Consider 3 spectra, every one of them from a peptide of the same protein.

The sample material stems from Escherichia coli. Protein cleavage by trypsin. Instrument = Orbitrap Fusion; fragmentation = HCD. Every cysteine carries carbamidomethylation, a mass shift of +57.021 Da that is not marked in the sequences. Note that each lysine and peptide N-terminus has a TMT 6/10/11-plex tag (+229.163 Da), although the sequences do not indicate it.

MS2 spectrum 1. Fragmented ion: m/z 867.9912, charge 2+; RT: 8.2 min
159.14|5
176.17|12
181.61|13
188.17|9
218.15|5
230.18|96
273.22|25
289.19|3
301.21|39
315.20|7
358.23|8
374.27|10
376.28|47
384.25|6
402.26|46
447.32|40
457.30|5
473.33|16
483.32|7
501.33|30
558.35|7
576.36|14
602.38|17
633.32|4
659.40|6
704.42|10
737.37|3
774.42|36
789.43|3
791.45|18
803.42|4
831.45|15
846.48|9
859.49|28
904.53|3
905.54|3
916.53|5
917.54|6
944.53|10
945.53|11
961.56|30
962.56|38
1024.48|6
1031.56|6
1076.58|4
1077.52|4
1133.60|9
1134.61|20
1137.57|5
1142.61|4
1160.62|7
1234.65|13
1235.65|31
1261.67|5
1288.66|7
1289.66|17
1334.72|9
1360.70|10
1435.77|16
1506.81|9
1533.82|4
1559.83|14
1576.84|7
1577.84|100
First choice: ATVTGDGLSQEAK [0.99]
Matched peaks: a1 (273.22); b1 (301.21); a2 (374.27); y1 (376.28); b2-H2O (384.25); b2 (402.26); y2 (447.32); a3 (473.33); b3-H2O (483.32); b3 (501.33); y3-H2O (558.35); y3 (576.36); b4 (602.38); b5 (659.40); y4 (704.42); b6 (774.42); y5 (791.45); b7 (831.45); prec-NH3 2+ (859.49); y6 (904.53); y6 M+1 (905.54); a8 (916.53); b8 (944.53); b8 M+1 (945.53); y7 (961.56); b9 (1031.56); y8 (1076.58); y9 (1133.60); b10-NH3 (1142.61); y10 (1234.65); b11 (1288.66)

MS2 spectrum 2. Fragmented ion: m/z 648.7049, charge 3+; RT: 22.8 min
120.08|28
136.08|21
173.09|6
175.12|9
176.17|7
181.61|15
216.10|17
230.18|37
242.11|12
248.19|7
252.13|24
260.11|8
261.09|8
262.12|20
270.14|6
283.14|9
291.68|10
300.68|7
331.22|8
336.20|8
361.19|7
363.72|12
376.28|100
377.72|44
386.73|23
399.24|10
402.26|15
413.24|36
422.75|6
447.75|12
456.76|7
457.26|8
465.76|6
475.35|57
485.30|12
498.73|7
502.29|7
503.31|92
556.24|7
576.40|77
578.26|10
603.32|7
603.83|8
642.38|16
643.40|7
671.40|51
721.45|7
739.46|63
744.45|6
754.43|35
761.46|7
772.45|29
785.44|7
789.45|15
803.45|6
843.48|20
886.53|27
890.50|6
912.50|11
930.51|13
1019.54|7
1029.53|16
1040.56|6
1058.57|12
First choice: TATPATASQFYTVK [0.99]
Matched peaks: imm. F (120.08); imm. Y (136.08); internal-AT (173.09); internal-SQ (216.10); internal-ATP-H2O (252.13); internal-ATP (270.14); b1 (331.22); y1 (376.28); b2 (402.26); y2 (475.35); b3-H2O (485.30); b3 (503.31); y3 (576.40); a5 (643.40); b5 (671.40); y4-H2O (721.45); y4 (739.46); a6 (744.45); b6-H2O (754.43); b6 (772.45); b7 (843.48); y5 (886.53); b8-H2O (912.50); b8 (930.51); b9-H2O (1040.56); b9 (1058.57)

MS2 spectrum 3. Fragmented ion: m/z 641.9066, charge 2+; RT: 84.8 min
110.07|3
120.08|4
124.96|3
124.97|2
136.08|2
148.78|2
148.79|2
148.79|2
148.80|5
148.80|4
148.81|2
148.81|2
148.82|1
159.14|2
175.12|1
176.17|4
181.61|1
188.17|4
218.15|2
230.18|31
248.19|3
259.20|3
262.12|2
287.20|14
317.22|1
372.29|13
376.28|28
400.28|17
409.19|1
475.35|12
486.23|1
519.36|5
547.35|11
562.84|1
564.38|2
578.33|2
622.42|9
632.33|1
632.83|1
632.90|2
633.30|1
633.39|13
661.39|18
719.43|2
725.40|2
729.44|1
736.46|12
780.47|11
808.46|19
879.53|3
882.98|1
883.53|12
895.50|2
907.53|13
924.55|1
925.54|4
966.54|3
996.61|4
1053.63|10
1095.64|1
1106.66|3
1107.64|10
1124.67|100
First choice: GLFNFVK [0.99]
Matched peaks: imm. F (120.08); a1 (259.20); internal-FN (262.12); b1 (287.20); a2 (372.29); y1 (376.28); b2 (400.28); y2 (475.35); a3 (519.36); b3 (547.35); y3 (622.42); prec-H2O 2+ (632.90); prec-NH3 2+ (633.39); b4 (661.39); y4-NH3 (719.43); y4 (736.46); a5 (780.47); b5 (808.46); a6 (879.53); y5 (883.53); b6 (907.53); y6 (996.61)

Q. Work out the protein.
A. Potassium binding protein Kbp (kbp, P0ADE6).

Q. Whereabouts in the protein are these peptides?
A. GLFNFVK (2-8), ATVTGDGLSQEAK (55-67), TATPATASQFYTVK (89-102).

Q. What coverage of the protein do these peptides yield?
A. Residue count: 34 covered of 149 total (23%).